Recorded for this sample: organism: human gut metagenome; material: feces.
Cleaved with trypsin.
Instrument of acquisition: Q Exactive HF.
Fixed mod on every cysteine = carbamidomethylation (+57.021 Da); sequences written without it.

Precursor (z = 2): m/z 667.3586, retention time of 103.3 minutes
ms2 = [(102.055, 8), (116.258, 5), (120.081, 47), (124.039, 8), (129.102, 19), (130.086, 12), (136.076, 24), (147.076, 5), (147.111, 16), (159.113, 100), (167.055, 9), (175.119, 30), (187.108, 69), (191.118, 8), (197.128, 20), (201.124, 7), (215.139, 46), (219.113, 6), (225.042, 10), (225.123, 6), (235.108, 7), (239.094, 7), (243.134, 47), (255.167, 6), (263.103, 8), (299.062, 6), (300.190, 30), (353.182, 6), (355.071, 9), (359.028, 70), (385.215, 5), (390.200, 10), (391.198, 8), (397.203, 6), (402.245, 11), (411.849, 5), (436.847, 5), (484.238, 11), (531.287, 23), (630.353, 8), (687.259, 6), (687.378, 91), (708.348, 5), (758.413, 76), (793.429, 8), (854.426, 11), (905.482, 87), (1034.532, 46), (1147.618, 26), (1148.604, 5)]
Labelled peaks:
m/z 175.119: y1 +R
m/z 402.245: y3 +NI
m/z 531.287: y4 +E
m/z 630.353: y5 +V
m/z 687.378: y6 +G
m/z 758.413: y7 +A
m/z 905.482: y8 +F
m/z 1034.532: y9 +E
m/z 1147.618: y10 +L
m/z 187.108: b2 +SV
m/z 300.190: b3 +L
m/z 385.215: y3-NH3
m/z 159.113: a2
m/z 191.118: int. FA-CO
m/z 215.139: int. LE-CO
m/z 219.113: int. FA
m/z 225.123: int. LE-H2O
m/z 243.134: int. LE
m/z 390.200: int. LEF
m/z 102.055: imm. E
m/z 120.081: imm. F
m/z 1148.604: y10 M+1
Top candidate: SVLEFAGVENIR, 0.99
Monoisotopic mass: 1332.7038 Da
Precursor error: -0.8 ppm
Intensity explained: 71%
Bonds covered: 9 of 11
Observed mass: 1332.703 Da
Order not fixed by the main ion series: S1-V2, N10-I11